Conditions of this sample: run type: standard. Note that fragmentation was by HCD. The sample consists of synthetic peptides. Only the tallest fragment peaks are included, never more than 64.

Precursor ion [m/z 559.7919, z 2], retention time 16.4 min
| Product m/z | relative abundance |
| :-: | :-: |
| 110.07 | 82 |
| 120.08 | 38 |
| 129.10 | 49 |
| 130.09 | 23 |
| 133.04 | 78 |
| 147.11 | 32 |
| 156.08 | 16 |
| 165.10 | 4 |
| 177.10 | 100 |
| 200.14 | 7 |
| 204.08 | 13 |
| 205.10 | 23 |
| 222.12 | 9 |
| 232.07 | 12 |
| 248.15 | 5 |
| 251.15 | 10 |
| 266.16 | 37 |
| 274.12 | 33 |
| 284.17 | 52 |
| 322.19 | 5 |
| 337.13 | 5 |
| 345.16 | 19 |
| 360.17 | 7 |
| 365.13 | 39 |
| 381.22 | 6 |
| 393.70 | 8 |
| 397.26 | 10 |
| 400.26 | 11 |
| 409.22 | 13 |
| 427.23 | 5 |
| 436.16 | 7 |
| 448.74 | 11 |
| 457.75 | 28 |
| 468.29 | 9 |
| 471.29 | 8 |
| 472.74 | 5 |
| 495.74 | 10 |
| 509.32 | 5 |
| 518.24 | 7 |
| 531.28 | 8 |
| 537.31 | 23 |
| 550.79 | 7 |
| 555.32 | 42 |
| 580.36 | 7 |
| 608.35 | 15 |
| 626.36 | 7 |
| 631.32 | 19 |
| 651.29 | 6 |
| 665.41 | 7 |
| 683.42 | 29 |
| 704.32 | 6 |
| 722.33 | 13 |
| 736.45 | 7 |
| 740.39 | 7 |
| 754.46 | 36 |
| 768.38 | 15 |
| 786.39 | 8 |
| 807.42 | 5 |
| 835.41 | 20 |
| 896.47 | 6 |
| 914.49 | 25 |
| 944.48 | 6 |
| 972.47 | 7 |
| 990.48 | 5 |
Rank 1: GFC[+57.0215]AKSALHK (99%)
Molecular formula: C49H79N15O13S; Monoisotopic mass: 1117.5702 Da; Intensity explained: 84%; Cleavages seen: 9 of 9; Neutral mass: 1117.569 Da; Order taken from the database: none
Fragment matches: 147.11: y1, 284.17: y2, 397.26: y3, 468.29: y4, 555.32: y5, 683.42: y6, 754.46: y7, 914.49: y8, 457.75: y8++, 531.28: y9++, 205.10: b2, 365.13: b3, 436.16: b4, 651.29: b6, 722.33: b7, 835.41: b8, 972.47: b9, 129.10: y1-H2O, 130.09: y1-NH3, 266.16: y2-H2O, 537.31: y5-H2O, 665.41: y6-H2O, 736.45: y7-H2O, 896.47: y8-H2O, 448.74: y8-H2O++, 274.12: b5-NH3++, 704.32: b7-H2O, 177.10: a2, 337.13: a3, 807.42: a8, 944.48: a9, 550.79: parent-H2O++, 200.14: int(AK), 204.08: int(C[+57.0215]A-CO), 232.07: int(C[+57.0215]A), 251.15: int(LH), 322.19: int(ALH), 360.17: int(C[+57.0215]AK), 400.26: int(KSAL), 409.22: int(SALH), 110.07: immonium H, 120.08: immonium F, 133.04: immonium C(cam)